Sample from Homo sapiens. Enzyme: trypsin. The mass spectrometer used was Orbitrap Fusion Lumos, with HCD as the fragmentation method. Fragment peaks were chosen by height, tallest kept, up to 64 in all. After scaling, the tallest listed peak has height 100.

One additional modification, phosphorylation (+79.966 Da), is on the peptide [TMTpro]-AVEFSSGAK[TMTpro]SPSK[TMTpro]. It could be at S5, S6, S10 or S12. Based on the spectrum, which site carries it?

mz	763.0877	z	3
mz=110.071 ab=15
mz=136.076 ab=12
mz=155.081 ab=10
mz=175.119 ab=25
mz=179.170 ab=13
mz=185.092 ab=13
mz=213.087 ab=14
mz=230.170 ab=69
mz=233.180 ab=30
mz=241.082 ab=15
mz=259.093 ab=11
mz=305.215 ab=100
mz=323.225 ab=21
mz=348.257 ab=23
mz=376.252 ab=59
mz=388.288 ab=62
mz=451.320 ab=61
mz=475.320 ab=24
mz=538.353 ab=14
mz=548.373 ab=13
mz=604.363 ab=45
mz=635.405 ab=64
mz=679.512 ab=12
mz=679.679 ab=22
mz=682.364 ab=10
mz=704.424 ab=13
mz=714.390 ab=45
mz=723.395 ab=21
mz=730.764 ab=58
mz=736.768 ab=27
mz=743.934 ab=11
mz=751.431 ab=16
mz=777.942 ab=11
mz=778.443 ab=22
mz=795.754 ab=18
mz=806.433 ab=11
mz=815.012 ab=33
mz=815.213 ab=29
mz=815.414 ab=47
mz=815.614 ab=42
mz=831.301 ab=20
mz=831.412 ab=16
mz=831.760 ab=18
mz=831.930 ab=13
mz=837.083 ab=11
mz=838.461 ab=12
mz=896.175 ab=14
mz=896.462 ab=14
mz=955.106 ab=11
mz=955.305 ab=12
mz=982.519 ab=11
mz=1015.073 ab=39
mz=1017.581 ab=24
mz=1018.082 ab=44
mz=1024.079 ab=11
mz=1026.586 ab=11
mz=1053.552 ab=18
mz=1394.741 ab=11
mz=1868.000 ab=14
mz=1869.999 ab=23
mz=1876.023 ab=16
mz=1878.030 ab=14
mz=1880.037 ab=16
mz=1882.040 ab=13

The modification must be on S10, not on S12, to fit y2 at 538.353 and y3 at 635.405. Modification at S10 explains b7 at 982.519 and b8 at 1053.552; modification at S6 does not. With the modification on S10 there is a fit to b5 at 838.461, b7 at 982.519 and b8 at 1053.552; with it on S5 there is not. S10 is the modified position, so the peptide reads [TMTpro]-AVEFSSGAK[TMTpro]S[Phospho]PSK[TMTpro].

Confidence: very high, 99%
What each peak is: 305.22 tag ion | 348.26 a1 | 376.25 b1 | 451.32 y1 | 475.32 b2 | 538.35 y2 | 604.36 b3 | 635.41 y3 | 704.42 y4-H3PO4 | 751.43 b4 | 777.94 b10-H3PO4²⁺ | 838.46 b5 | 982.52 b7 | 1053.55 b8